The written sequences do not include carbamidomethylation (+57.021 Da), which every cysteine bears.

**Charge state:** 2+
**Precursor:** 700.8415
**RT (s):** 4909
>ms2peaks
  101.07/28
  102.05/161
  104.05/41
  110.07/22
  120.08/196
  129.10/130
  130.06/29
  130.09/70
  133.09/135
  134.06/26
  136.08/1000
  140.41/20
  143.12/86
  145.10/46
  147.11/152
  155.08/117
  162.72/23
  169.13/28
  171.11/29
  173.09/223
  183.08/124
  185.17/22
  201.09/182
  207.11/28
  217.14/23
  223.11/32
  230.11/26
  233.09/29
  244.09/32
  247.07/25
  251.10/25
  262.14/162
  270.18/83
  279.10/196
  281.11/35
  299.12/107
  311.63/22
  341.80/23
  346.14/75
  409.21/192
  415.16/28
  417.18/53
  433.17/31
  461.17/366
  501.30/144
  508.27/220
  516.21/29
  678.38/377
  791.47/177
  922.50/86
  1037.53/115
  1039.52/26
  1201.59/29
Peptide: EAYDMLGIVFDK (confidence 99%)
Calculated monoisotopic mass: 1399.6694 Da
Intensity explained: 80%
Backbone bonds with an ion: 9 of 11
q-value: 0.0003
Residues the ladder does not order: E1-A2, G7-I8
Fragment ions:
y1	147.11
y2	262.14
y3	409.21
y4	508.27
y6	678.38
y7	791.47
y8	922.50
y9	1037.53
b2	201.09
y1-H2O	129.10
y1-NH3	130.09
b2-H2O	183.08
b3-H2O	346.14
b4-H2O	461.17
a1	102.05
a2	173.09
internal LG-CO	143.12
internal LG	171.11
internal DM	247.07
internal YD-CO	251.10
internal GIV	270.18
internal YD	279.10
internal DMLG	417.18
imm. M	104.05
imm. F	120.08
imm. Y	136.08

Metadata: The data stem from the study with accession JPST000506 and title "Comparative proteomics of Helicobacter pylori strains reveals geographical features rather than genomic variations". Experimental condition: organism: Helicobacter pylori. Digestion was done with trypsin.